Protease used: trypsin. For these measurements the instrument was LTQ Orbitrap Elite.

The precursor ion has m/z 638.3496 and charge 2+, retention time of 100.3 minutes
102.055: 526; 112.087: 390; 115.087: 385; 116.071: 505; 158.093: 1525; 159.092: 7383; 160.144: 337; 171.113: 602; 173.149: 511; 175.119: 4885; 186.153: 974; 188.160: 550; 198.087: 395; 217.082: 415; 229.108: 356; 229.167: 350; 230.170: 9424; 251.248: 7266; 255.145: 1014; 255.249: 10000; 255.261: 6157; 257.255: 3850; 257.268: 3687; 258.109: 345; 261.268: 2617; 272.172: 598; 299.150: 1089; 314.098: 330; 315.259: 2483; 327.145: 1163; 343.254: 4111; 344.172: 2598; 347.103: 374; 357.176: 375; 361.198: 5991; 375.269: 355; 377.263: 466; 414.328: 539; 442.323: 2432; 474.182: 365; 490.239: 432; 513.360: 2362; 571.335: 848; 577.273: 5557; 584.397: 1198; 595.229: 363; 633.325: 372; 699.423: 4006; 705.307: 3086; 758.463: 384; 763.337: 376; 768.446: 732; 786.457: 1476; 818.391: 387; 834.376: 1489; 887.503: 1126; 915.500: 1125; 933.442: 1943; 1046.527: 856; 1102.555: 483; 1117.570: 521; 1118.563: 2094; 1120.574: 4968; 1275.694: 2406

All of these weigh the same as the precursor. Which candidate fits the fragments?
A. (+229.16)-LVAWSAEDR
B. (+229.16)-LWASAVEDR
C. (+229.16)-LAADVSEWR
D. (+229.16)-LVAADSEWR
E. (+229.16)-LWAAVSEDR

Which one? D, (+229.16)-LVAADSEWR.

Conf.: 0.99
Peak annotations: {"175.119": "y1 +R", "361.198": "y2 +W", "490.239": "y3 +E", "577.273": "y4 +S", "763.337": "y6 +AD", "834.376": "y7 +A", "933.442": "y8 +V", "343.254": "b1 +(+229.16)-L", "442.323": "b2 +V", "513.360": "b3 +A", "584.397": "b4 +A", "699.423": "b5 +D", "786.457": "b6 +S", "915.500": "b7 +E", "158.093": "y1-NH3", "344.172": "y2-NH3", "768.446": "b6-H2O", "315.259": "a1", "414.328": "a2", "758.463": "a6", "887.503": "a7", "1275.694": "p", "171.113": "internal-VA", "217.082": "internal-SE", "258.109": "internal-AAD", "357.176": "internal-VAAD", "102.055": "immonium E", "112.087": "immonium R-NH3", "159.092": "immonium W", "230.170": "intact tag"}